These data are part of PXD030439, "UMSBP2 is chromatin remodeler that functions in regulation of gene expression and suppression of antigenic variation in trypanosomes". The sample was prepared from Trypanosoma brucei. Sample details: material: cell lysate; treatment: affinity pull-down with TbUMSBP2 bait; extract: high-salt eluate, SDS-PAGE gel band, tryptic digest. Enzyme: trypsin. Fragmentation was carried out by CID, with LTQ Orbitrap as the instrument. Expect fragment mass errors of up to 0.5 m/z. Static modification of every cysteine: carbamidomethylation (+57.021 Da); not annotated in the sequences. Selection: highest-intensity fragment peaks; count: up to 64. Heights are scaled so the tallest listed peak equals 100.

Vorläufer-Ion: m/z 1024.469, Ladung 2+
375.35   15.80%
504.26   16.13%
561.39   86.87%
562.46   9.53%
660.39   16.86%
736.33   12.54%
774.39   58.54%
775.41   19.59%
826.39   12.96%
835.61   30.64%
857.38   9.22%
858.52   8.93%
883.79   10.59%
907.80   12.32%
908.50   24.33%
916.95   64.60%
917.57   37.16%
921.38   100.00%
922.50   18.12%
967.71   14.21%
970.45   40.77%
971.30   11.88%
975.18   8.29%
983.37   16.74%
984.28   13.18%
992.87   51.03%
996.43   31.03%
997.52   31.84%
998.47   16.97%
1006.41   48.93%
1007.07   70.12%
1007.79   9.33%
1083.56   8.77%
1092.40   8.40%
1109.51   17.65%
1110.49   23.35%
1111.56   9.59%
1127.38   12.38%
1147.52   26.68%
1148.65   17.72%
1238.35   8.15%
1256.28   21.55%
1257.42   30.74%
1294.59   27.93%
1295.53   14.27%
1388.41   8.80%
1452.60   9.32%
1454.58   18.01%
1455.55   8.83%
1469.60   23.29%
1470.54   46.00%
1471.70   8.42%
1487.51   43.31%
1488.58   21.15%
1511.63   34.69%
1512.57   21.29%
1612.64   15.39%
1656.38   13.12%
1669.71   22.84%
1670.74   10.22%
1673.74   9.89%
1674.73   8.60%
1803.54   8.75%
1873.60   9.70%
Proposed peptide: NTYGTGCFLLM(ox)NVGEEAR
P(correct): 99%
Mods: oxidation on M11
Monoisotopic mass: 2046.9139 Da
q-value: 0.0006
Protein's organism: Trypanosoma brucei
Neutral mass: 2046.923 Da
Fragment annotation: 504.26 = y4; 561.39 = y5; 562.46 = y5 M+1; 660.39 = y6; 736.33 = b7-H2O; 774.39 = y7; 775.41 = y7 M+1; 826.39 = y15-H2O++; 835.61 = y15++; 916.95 = y16++; 921.38 = y8; 922.50 = y8 M+1; 996.43 = b9-H2O; 1109.51 = b10-H2O; 1110.49 = b10-NH3; 1111.56 = b10-NH3 M+1; 1127.38 = b10; 1147.52 = y10; 1148.65 = y10 M+1; 1294.59 = y11; 1295.53 = y11 M+1; 1388.41 = b12; 1454.58 = y12; 1455.55 = y12 M+1; 1469.60 = b13-H2O; 1470.54 = b13-NH3; 1471.70 = b13-NH3 M+1; 1487.51 = b13; 1488.58 = b13 M+1; 1511.63 = y13; 1512.57 = y13 M+1; 1612.64 = y14; 1669.71 = y15; 1670.74 = y15 M+1; 1673.74 = b15; 1674.73 = b15 M+1